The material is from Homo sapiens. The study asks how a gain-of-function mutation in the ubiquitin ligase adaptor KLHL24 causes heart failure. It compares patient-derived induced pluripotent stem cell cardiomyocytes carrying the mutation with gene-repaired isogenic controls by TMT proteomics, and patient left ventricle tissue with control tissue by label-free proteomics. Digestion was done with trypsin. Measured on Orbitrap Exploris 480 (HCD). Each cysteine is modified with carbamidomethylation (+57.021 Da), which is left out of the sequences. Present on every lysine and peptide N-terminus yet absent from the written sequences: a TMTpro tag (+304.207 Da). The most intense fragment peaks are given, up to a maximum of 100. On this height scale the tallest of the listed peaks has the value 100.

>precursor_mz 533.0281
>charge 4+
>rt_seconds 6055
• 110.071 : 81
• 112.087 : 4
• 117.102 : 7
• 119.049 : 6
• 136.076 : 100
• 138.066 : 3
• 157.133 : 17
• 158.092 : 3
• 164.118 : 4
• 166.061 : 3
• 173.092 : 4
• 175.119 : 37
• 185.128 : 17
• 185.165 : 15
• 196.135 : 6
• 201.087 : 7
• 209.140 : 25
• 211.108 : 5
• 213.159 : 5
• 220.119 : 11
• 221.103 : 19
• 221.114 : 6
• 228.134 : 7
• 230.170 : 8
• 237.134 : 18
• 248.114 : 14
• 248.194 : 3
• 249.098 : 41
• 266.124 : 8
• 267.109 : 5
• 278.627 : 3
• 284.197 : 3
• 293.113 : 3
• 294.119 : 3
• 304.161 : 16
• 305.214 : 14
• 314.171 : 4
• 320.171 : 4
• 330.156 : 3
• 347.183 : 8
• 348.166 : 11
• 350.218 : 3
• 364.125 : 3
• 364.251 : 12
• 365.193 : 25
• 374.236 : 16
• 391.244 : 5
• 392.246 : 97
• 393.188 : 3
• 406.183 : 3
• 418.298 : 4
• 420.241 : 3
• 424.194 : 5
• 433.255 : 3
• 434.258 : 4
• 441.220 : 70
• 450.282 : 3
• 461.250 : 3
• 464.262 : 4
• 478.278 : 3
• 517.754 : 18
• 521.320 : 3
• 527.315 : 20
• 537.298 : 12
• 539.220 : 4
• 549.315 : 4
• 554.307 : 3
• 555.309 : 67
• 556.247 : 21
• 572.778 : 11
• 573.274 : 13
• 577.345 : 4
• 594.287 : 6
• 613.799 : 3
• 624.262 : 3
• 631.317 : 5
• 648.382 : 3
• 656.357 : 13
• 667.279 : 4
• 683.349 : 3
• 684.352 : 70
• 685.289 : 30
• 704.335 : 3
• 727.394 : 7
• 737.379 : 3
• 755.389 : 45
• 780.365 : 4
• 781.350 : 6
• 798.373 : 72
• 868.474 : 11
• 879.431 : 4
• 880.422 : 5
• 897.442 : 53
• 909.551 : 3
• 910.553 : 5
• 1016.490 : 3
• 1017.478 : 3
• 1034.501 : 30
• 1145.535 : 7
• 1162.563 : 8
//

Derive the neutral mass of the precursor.
Take the m/z, subtract 1.00728, multiply what remains by 4, and you get 2128.083 Da.

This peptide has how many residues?
Peptide length = 15 residues.

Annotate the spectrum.
175.119 -> y1, 304.161 -> y2, 441.220 -> y3, 221.114 -> y3 2+, 556.247 -> y4, 278.627 -> y4 2+, 685.289 -> y5, 798.373 -> y6, 897.442 -> y7, 1034.501 -> y8, 517.754 -> y8 2+, 1162.563 -> y9, 631.317 -> y10 2+, 392.246 -> b1, 555.309 -> b2, 684.352 -> b3, 755.389 -> b4, 868.474 -> b5, 158.092 -> y1-NH3, 424.194 -> y3-NH3, 539.220 -> y4-NH3, 667.279 -> y5-H2O, 780.365 -> y6-H2O, 781.350 -> y6-NH3, 879.431 -> y7-H2O, 880.422 -> y7-NH3, 1016.490 -> y8-H2O, 1017.478 -> y8-NH3, 1145.535 -> y9-NH3, 572.778 -> y9-H2O 2+, 573.274 -> y9-NH3 2+, 537.298 -> b2-H2O, 737.379 -> b4-H2O, 364.251 -> a1, 527.315 -> a2, 656.357 -> a3, 727.394 -> a4, 157.133 -> int(AL-CO), 173.092 -> int(EA-CO), 185.128 -> int(AL), 185.165 -> int(LV-CO), 201.087 -> int(EA), 209.140 -> int(HV-CO), 213.159 -> int(LV), 228.134 -> int(VQ), 237.134 -> int(HV), 249.098 -> int(HE-H2O), 266.124 -> int(QH), 267.109 -> int(HE), 284.197 -> int(ALV), 293.113 -> int(YE), 314.171 -> int(EAL), 350.218 -> int(HVI), 365.193 -> int(VQH), 464.262 -> int(VQHV), 478.278 -> int(LVQH), 110.071 -> Imm-H, 112.087 -> Imm-R-NH3, 136.076 -> Imm-Y, 305.214 -> intact tag

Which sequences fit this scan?
SYEALVQHVIEDHER
Posterior probability: 99%

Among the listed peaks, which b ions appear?
b1, b2, b3, b4 and b5.

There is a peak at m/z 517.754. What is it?
Peak at m/z 517.754, assigned y8 2+: the last 8 residues (HVIEDHER), charge 2+.

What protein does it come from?
Activity-dependent neuroprotector homeobox protein (ADNP, Q9H2P0), residues 232 to 246.